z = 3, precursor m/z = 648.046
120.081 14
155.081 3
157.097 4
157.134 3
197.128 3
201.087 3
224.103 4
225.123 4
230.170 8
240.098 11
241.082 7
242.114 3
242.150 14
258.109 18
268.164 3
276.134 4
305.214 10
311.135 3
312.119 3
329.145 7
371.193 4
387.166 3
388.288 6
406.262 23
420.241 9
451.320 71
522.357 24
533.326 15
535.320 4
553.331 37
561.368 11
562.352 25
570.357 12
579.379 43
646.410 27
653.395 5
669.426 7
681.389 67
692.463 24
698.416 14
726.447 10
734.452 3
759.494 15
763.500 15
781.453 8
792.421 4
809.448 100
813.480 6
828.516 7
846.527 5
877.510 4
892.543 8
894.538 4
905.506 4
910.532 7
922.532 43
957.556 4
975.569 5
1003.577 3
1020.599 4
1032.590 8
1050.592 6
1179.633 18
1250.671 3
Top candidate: [+304.2071]-TFQQLQEALQK[+304.2071]
Probability correct: 0.99
Close rivals: none
Modifications: a TMTpro tag on the N-terminus and a TMTpro tag on K11
Chemical formula: C75[13C]14H146N18[15N]4O25
Monoisotopic mass: 1941.1181 Da
Intensity explained: 73%
Bond coverage: 10 of 10
From protein: MAGUK p55 subfamily member 2 (MPP2, A0A9F2NQ74)
Position in protein: 528-538
Species: Python bivittatus
Observed mass: 1941.116 Da
Residues whose order the peaks leave open: none
What each peak is:
  809.448 b4
  451.320 y1
  681.389 b3
  922.532 b5
  579.379 y2
  553.331 b2
  562.352 y2-NH3
  692.463 y3
  406.262 b1
  258.109 internal-QE
  1179.633 b7
  763.500 y4
  242.150 internal-QL
  120.081 imm. F
  561.368 y2-H2O
  240.098 internal-QE-H2O
  305.214 whole tag
  892.543 y5
  781.453 a4
  1032.590 b6-H2O
  329.145 internal-QEA
  1050.592 b6
  653.395 a3
  894.538 a5
  1020.599 y6
  276.134 internal-FQ
  371.193 internal-LQE
  905.506 b5-NH3
  535.320 b2-H2O
  792.421 b4-NH3
  311.135 internal-QEA-H2O
  1003.577 y6-NH3
  201.087 internal-EA
  1250.671 b8

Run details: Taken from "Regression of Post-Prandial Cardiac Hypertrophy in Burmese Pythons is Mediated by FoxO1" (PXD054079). Sample from Python bivittatus. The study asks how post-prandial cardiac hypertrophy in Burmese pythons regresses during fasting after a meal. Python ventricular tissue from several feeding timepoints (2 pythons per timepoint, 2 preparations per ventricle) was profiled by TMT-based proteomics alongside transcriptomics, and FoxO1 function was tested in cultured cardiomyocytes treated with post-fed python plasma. Recorded for this sample: material: heart ventricle tissue; mixed: pooled feeding timepoints (TMT multiplex). Digestion of the proteins employed trypsin. Recorded on Q Exactive HF-X. Multiply charged fragments may be listed at their singly charged m/z, since the data were charge-deconvoluted.